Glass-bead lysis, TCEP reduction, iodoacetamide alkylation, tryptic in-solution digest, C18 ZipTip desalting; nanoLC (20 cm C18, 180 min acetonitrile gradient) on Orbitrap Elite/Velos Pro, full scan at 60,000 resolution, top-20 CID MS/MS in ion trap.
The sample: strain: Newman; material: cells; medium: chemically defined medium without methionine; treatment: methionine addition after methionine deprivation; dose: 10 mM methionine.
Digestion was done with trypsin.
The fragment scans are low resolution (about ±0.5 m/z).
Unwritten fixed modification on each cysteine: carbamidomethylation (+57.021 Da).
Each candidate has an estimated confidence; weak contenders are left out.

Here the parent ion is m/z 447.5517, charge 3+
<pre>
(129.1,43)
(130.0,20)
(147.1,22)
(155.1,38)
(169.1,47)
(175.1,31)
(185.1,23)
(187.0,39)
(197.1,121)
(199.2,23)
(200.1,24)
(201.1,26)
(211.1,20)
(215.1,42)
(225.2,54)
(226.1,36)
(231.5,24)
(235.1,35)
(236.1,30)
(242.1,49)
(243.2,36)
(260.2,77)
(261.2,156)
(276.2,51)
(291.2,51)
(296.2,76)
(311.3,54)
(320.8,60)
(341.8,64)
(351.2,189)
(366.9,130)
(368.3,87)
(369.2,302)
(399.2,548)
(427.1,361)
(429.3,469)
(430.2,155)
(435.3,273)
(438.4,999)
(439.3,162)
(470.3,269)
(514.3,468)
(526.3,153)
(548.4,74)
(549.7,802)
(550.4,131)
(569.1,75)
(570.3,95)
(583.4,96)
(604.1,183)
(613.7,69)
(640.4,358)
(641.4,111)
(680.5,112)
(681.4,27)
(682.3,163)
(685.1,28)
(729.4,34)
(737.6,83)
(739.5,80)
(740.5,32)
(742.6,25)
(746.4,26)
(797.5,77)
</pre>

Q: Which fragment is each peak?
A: {"y1": 147.1, "y2": 276.2, "y5": 682.3, "y5 2+": 341.8, "y6": 797.5, "y6 2+": 399.2, "y8 2+": 514.3, "y9 2+": 549.7, "y9 3+": 366.9, "b2-H2O": 225.2, "b3-H2O": 296.2, "b4-H2O": 427.1, "b5-H2O": 526.3, "a2": 215.1}

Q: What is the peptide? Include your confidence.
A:
1. EIAMVDYDKEK | secure

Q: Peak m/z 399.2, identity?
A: The signal at m/z 399.2 is annotated y6 2+: the last 6 residues (DYDKEK), charge 2+.

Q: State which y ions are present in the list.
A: y1, y2, y5, y6, y8 and y9.

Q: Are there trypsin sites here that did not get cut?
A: missed=1; after K9.

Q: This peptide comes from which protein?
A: Uncharacterized protein (NWMN_0677, A0A0H3K7H0), residues 103 to 113.